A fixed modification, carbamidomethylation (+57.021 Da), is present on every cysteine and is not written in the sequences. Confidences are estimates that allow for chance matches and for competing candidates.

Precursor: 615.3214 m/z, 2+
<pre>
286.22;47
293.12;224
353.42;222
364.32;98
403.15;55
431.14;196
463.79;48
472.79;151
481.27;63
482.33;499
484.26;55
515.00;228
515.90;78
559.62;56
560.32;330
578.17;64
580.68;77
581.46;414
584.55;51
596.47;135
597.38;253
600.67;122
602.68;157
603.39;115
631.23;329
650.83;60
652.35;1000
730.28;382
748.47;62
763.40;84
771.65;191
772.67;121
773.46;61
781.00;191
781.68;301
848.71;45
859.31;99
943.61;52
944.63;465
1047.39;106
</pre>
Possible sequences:
  EGVYEAVESLK[Label:13C(6)] (0.99)
Modified residues: a heavy SILAC label on K11; Elemental formula: C48[13C]6H86N12O20; Explained intensity: 59%; Backbone bonds with an ion: 6 of 10; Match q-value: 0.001; Stretches of unproven order: E1-V3, S9-K11
Fragment ions: 286.22 b3, 353.42 y3, 431.14 b4-H2O, 472.79 y8(2+), 482.33 y4, 560.32 b5-H2O, 578.17 b5, 581.46 y5, 631.23 b6-H2O, 652.35 y6, 748.47 b7, 763.40 y7-H2O, 781.68 y7, 859.31 b8-H2O, 944.63 y8

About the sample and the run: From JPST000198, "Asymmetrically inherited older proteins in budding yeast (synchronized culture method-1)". Organism(s): Saccharomyces cerevisiae. Experimental condition: material: mother cells; treatment: alpha-factor synchronization; time: one cell cycle after G1 release; fraction: fraction 2. The protease here was trypsin. The instrument was LTQ Orbitrap. Fragment tolerance: 0.5 m/z.